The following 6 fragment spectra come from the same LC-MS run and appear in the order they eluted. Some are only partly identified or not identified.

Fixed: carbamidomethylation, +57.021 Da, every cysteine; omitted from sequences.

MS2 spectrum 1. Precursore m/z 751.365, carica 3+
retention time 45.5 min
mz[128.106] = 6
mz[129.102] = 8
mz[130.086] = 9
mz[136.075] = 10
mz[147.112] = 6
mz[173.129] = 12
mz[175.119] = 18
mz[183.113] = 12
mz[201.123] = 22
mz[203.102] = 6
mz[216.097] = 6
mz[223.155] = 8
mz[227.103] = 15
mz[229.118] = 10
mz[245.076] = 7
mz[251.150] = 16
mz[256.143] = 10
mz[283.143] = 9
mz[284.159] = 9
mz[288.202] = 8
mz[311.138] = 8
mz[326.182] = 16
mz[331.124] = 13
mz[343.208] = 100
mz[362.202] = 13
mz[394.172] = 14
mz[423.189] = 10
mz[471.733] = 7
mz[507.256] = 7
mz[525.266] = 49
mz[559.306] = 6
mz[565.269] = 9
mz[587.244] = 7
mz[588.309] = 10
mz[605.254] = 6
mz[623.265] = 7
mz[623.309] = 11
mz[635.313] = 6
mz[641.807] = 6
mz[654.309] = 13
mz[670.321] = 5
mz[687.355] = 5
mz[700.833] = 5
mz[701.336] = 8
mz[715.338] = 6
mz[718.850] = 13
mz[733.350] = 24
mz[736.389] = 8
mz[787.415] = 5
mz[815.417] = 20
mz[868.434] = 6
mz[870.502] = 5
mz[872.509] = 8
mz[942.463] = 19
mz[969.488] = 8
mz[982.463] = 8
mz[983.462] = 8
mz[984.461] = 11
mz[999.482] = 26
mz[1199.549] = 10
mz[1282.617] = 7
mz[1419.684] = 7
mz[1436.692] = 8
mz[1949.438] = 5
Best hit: HLPGPGQQPGPWGPEQASSPAR with an M+1 precursor
Assignment confidence: probable
Alternative assignments: -
Source protein: Tensin-2 (TNS2, Q63HR2)
Fragment assignments: 175.119 -> y1; 223.155 -> a2; 227.103 -> int. PE; 251.150 -> b2; 326.182 -> y3-NH3; 343.208 -> y3; 471.733 -> y9++; 525.266 -> b11-NH3++; 565.269 -> int. PGPGQQ; 588.309 -> y6; 641.807 -> y12++; 670.321 -> y13++; 687.355 -> b7; 718.850 -> y14++; 787.415 -> a8; 815.417 -> b8; 942.463 -> y9; 969.488 -> b10; 982.463 -> y10-NH3; 983.462 -> y10-NH3 isotope; 999.482 -> y10; 1282.617 -> y12; 1436.692 -> y14

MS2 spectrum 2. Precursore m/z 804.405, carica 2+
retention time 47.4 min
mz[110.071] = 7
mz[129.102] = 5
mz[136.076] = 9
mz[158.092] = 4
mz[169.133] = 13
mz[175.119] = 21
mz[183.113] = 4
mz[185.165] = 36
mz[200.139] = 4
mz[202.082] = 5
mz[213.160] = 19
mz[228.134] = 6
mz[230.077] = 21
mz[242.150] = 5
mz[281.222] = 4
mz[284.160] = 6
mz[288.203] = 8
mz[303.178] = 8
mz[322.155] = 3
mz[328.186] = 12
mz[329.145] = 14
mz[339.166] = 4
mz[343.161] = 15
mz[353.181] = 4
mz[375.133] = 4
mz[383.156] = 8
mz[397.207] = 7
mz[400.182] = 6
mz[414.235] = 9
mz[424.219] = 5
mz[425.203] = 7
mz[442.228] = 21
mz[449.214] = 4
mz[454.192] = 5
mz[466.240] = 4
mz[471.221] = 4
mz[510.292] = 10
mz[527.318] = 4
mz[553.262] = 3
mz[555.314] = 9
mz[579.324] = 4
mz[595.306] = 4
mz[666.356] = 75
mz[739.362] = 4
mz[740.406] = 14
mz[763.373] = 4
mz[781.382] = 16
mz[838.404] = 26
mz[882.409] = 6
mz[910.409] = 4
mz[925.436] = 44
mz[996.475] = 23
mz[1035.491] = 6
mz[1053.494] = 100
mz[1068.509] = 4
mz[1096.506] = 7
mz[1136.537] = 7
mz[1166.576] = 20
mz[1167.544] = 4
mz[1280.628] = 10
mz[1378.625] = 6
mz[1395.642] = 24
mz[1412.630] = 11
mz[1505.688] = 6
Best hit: IVDNLGASGN[+0.9840]SLYQR
Assignment confidence: confident
Alternative assignments: -
Source protein: Superkiller complex protein 3 (SKIC3, Q6PGP7)
Fragment assignments: 136.076 -> imm. Y; 158.092 -> y1-NH3; 175.119 -> y1; 185.165 -> a2; 200.139 -> int. NL-CO; 202.082 -> int. DN-CO; 213.160 -> b2; 228.134 -> int. NL; 230.077 -> int. DN; 242.150 -> int. LGA; 303.178 -> y2; 328.186 -> b3; 329.145 -> int. VDN; 343.161 -> int. DNL; 400.182 -> int. DNLG; 414.235 -> a4; 424.219 -> b4-H2O; 425.203 -> b4-NH3; 442.228 -> b4; 449.214 -> y3-NH3; 466.240 -> y3; 527.318 -> a5; 555.314 -> b5; 579.324 -> y4; 595.306 -> b6-NH3; 666.356 -> y5; 763.373 -> y6-H2O; 781.382 -> y6; 838.404 -> y7; 925.436 -> y8; 996.475 -> y9; 1035.491 -> y10-H2O; 1053.494 -> y10; 1166.576 -> y11; 1280.628 -> y12; 1378.625 -> y13-NH3; 1395.642 -> y13

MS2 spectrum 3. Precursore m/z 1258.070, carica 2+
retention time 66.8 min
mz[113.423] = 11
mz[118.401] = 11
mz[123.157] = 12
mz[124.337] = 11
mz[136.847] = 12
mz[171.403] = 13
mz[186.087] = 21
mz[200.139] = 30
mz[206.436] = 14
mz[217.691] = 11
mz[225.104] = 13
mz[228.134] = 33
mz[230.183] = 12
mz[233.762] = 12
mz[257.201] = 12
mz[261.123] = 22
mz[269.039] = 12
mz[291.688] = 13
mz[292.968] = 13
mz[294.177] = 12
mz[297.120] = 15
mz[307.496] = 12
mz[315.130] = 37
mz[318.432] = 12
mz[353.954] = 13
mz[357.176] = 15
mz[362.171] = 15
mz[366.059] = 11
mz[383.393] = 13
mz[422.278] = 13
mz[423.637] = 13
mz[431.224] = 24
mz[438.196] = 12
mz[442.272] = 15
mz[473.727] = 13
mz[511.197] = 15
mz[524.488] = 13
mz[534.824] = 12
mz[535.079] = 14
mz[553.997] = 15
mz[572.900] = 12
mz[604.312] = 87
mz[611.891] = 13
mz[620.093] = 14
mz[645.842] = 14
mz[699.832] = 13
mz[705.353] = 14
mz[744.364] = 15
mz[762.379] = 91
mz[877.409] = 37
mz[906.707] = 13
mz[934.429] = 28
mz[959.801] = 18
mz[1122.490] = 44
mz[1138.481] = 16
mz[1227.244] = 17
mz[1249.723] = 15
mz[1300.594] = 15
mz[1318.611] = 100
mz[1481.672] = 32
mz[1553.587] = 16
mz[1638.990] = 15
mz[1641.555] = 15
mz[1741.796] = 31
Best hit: NIEGQMTPYYPVGMGN[+0.9840]GTPCSLK
Assignment confidence: confident
Alternative assignments: -
Source protein: Endoplasmic reticulum lectin 1 (ERLEC1, Q96DZ1)
Fragment assignments: 186.087 -> int. GQ; 200.139 -> a2; 228.134 -> b2; 261.123 -> int. PY; 297.120 -> int. EGQ-H2O; 315.130 -> int. EGQ; 357.176 -> b3; 362.171 -> int. TPY; 604.312 -> y5; 705.353 -> y6; 744.364 -> y7-H2O; 762.379 -> y7; 877.409 -> y8; 934.429 -> y9; 1122.490 -> y11; 1300.594 -> y13-H2O; 1318.611 -> y13; 1481.672 -> y14; 1741.796 -> y16

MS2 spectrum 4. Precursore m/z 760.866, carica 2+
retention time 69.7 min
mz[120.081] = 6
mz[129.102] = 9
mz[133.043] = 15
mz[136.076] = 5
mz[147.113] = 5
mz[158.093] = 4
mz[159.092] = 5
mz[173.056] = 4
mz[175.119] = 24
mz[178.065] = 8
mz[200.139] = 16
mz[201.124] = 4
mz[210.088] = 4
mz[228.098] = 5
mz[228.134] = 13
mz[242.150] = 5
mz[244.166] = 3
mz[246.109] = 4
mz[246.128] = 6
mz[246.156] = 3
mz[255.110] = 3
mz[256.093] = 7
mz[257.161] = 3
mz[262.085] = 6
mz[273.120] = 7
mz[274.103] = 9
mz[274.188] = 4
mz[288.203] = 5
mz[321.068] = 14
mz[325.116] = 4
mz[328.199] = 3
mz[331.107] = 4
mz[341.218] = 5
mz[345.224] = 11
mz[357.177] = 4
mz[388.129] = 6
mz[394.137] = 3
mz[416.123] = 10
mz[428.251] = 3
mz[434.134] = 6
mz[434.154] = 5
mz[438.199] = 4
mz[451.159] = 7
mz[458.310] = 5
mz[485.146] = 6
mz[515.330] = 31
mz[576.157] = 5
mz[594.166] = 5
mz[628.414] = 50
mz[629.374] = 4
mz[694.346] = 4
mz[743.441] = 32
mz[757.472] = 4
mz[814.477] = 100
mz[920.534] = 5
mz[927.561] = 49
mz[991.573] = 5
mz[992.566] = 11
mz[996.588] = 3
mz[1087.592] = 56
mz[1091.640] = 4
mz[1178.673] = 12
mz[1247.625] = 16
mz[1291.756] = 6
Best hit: N[+0.9840]GTCCIADLGLAVR
Assignment confidence: confident
Alternative assignments: -
Source protein: TGF-beta receptor type-1 (TGFBR1, P36897)
Fragment assignments: 133.043 -> imm. C(cam); 158.093 -> y1-NH3; 173.056 -> b2; 175.119 -> y1; 242.150 -> int. GLA; 246.109 -> a3; 256.093 -> b3-H2O; 257.161 -> y2-NH3; 262.085 -> int. TC; 274.103 -> b3; 274.188 -> y2; 321.068 -> int. CC; 328.199 -> y3-NH3; 341.218 -> int. GLAV; 345.224 -> y3; 357.177 -> int. ADLG; 416.123 -> b4-H2O; 434.134 -> b4; 434.154 -> int. CCI; 458.310 -> y4; 515.330 -> y5; 576.157 -> b5-H2O; 594.166 -> b5; 628.414 -> y6; 694.346 -> y13-H2O++; 743.441 -> y7; 814.477 -> y8; 927.561 -> y9; 1087.592 -> y10; 1247.625 -> y11

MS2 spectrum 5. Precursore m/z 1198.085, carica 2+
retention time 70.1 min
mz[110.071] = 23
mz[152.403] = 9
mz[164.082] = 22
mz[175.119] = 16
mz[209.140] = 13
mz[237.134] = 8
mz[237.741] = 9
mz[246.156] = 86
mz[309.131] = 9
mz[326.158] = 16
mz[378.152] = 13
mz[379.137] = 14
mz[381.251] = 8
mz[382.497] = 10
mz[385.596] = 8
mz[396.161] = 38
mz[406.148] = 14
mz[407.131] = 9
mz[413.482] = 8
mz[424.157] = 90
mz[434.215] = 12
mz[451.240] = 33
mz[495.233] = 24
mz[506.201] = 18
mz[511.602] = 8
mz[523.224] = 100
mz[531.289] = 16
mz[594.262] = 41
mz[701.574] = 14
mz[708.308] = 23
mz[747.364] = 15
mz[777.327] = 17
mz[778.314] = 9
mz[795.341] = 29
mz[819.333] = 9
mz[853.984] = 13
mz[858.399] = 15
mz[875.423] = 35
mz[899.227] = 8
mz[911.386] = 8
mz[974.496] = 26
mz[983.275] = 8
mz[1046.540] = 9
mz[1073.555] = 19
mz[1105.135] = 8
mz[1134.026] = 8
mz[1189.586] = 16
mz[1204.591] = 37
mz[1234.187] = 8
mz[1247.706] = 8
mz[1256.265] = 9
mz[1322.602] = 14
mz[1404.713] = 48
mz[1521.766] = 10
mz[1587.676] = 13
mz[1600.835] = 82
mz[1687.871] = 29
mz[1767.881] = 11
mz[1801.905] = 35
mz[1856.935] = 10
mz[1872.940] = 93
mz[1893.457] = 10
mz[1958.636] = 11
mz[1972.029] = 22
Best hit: NGN[+0.9840]HVANSPVSIMVVQSEIGDAR
Assignment confidence: possible
Alternative assignments: N[+0.9840]GNHVANSPVSIMVVQSEIGDAR (possible)
Source protein: Filamin-B (FLNB, O75369)
Fragment assignments (top candidate): 110.071 -> imm. H; 175.119 -> y1; 209.140 -> int. HV-CO; 237.134 -> int. HV; 246.156 -> y2; 396.161 -> a4; 406.148 -> b4-H2O; 407.131 -> b4-NH3; 424.157 -> b4; 495.233 -> a5; 506.201 -> b5-NH3; 523.224 -> b5; 531.289 -> y5; 594.262 -> b6; 708.308 -> b7; 747.364 -> y7; 777.327 -> b8-H2O; 778.314 -> b8-NH3; 795.341 -> b8; 858.399 -> y8-NH3; 875.423 -> y8; 974.496 -> y9; 1046.540 -> y20-NH3++; 1073.555 -> y10; 1189.586 -> prec-NH3++; 1204.591 -> y11; 1322.602 -> b13; 1404.713 -> y13; 1600.835 -> y15; 1687.871 -> y16; 1801.905 -> y17; 1872.940 -> y18; 1972.029 -> y19

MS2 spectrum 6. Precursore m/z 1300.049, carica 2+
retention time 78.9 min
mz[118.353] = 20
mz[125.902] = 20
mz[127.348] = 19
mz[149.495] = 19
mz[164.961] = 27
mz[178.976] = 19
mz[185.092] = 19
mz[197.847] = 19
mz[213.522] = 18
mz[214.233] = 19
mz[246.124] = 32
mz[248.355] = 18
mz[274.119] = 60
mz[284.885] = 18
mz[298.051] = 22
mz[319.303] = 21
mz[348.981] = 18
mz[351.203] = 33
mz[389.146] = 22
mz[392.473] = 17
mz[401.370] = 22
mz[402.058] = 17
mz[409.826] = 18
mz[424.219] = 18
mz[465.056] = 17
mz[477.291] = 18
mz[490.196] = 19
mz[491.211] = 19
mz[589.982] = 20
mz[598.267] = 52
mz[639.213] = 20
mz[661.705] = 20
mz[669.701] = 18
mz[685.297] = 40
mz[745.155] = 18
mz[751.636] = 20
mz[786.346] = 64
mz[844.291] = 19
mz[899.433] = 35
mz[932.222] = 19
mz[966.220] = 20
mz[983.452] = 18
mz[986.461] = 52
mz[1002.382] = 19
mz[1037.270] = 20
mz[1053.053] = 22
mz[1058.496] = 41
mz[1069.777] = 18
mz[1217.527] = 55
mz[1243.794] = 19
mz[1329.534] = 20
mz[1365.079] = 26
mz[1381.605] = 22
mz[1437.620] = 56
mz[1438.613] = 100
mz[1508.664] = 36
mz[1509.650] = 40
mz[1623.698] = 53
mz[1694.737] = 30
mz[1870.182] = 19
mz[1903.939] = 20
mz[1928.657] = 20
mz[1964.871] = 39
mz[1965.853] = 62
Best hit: SWDTGSPSSANAGYCASLTSCSGFK with an M+1 precursor
Assignment confidence: likely
Alternative assignments: SWDTGSPSSAN[+0.9840]AGYCASLTSCSGFK (unlikely)
Source protein: Lithostathine-1-beta (REG1B, P48304)
Fragment assignments (top candidate): 246.124 -> a2; 274.119 -> b2; 351.203 -> y3; 389.146 -> b3; 490.196 -> b4; 598.267 -> y5; 685.297 -> y6; 786.346 -> y7; 899.433 -> y8; 986.461 -> y9; 1217.527 -> y11; 1437.620 -> y13; 1438.613 -> y13 isotope; 1508.664 -> y14; 1964.871 -> y19

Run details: This sample is of Homo sapiens origin. Digestion enzyme: trypsin. Frag. method: HCD.